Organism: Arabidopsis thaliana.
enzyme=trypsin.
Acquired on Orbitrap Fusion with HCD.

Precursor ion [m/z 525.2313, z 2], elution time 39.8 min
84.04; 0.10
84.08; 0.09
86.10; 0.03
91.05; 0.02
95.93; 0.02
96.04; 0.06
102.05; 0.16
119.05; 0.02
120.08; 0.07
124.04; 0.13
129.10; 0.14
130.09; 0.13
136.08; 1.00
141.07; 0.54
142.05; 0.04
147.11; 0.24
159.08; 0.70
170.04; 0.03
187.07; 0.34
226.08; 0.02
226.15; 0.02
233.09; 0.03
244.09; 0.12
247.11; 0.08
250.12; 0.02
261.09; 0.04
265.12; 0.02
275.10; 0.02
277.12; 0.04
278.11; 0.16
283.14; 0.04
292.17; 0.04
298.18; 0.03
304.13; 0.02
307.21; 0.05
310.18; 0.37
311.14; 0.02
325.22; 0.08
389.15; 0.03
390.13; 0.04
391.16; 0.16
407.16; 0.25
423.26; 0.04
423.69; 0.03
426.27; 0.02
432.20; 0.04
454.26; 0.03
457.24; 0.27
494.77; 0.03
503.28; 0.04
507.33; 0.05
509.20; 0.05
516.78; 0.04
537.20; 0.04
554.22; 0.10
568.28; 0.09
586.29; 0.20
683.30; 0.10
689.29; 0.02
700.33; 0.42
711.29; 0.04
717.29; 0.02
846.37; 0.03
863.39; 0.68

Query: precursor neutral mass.
It comes to 1048.448 Da, via (m/z − 1.00728) × 2.

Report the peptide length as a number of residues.
8 residues.

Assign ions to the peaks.
147.11 [y1], 310.18 [y2], 457.24 [y3], 586.29 [y4], 700.33 [y5], 863.39 [y6], 432.20 [y6^2], 187.07 [b2], 129.10 [y1-18], 130.09 [y1-17], 292.17 [y2-18], 568.28 [y4-18], 683.30 [y5-17], 846.37 [y6-17], 423.69 [y6-17^2], 159.08 [a2], 226.08 [internal NE-18], 244.09 [internal NE], 250.12 [internal YN-28], 277.12 [internal EF], 278.11 [internal YN], 283.14 [internal FY-28], 311.14 [internal FY], 389.15 [internal EYN-18], 391.16 [internal NEF], 407.16 [internal EYN], 554.22 [internal YNEF], 84.04 [immonium E-18], 84.08 [immonium K-17], 102.05 [immonium E], 120.08 [immonium F], 136.08 [immonium Y]

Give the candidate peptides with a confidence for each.
GEYNEFYK [0.99]

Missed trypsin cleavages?
No missed cleavages.

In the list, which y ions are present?
y1, y2, y3, y4, y5 and y6.

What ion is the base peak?
You are looking at immonium Y at m/z 136.08, which corresponds to the immonium ion of tyrosine.

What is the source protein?
Heat shock protein 90-5, chloroplastic (HSP90-5, Q9SIF2), residues 346 to 353 (shared; other genes: 2).